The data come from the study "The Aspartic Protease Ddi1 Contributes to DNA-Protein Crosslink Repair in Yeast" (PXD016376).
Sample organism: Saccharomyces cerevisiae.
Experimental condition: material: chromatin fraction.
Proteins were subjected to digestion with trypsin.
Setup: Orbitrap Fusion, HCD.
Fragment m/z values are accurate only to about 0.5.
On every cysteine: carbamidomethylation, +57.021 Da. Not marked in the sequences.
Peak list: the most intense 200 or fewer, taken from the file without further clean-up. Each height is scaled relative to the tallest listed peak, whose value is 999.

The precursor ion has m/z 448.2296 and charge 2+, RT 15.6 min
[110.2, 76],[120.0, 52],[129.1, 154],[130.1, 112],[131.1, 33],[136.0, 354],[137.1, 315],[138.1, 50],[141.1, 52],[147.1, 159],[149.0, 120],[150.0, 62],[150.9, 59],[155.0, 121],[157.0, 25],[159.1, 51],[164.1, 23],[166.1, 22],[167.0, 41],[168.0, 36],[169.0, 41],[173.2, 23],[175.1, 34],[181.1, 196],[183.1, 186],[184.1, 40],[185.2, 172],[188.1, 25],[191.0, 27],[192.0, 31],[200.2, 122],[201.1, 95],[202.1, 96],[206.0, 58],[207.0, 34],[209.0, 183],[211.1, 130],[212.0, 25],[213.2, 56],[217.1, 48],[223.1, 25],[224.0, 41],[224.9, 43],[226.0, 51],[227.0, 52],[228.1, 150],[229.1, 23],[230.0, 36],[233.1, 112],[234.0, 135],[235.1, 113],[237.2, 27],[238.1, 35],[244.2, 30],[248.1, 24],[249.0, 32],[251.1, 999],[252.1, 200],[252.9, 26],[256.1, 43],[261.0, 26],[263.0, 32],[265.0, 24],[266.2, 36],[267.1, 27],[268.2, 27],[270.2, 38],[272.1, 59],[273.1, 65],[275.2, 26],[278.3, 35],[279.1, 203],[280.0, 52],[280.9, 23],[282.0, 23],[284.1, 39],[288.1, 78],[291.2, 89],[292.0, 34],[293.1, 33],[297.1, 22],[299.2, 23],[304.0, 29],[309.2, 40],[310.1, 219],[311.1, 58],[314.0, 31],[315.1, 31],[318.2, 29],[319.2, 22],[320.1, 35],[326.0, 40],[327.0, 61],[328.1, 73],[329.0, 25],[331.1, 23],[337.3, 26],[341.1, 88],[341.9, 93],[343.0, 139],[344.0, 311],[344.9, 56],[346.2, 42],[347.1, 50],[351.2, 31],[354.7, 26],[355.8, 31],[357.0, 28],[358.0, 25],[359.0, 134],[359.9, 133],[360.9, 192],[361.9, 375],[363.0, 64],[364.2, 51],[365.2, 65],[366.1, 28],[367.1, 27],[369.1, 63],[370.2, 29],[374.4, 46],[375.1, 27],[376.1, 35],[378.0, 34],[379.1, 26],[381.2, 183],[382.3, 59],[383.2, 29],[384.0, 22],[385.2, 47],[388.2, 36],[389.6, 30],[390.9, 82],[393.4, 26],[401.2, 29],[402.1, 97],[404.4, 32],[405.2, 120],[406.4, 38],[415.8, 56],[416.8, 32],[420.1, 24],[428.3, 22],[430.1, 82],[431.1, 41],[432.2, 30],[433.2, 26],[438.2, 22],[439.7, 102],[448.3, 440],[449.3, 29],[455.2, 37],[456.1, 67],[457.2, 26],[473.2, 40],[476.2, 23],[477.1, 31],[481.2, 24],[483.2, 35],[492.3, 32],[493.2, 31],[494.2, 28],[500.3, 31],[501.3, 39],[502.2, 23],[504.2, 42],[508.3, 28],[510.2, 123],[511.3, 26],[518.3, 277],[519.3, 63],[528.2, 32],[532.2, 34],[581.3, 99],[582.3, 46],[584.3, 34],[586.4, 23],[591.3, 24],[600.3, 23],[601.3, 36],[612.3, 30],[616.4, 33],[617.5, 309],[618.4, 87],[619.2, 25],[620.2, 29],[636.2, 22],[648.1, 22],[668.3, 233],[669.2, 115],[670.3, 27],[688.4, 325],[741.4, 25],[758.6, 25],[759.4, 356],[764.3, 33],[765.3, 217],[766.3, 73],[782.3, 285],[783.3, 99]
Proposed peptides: {"INSAEAYK": "confident, 99%"}
Mods: none | Molecular formula: C39H62N10O14 | Monoisotopic mass: 894.4447 Da | Intensity explained: 19% | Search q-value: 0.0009 | Organism: Saccharomyces cerevisiae | Precursor neutral mass: 894.445 Da | Stretches of unproven order: none
Annotated peaks: 129.1 -> y1-H2O, 136.0 -> imm(Y), 147.1 -> y1, 200.2 -> a2, 211.1 -> b2-NH3, 228.1 -> b2, 291.2 -> y5 2+, 297.1 -> b3-H2O, 310.1 -> y2, 381.2 -> y3, 382.3 -> y3 isotope, 510.2 -> y4, 511.3 -> y4 isotope, 581.3 -> y5, 582.3 -> y5 isotope, 668.3 -> y6, 669.2 -> y6 isotope, 765.3 -> y7-NH3, 766.3 -> y7-NH3 isotope, 782.3 -> y7, 783.3 -> y7 isotope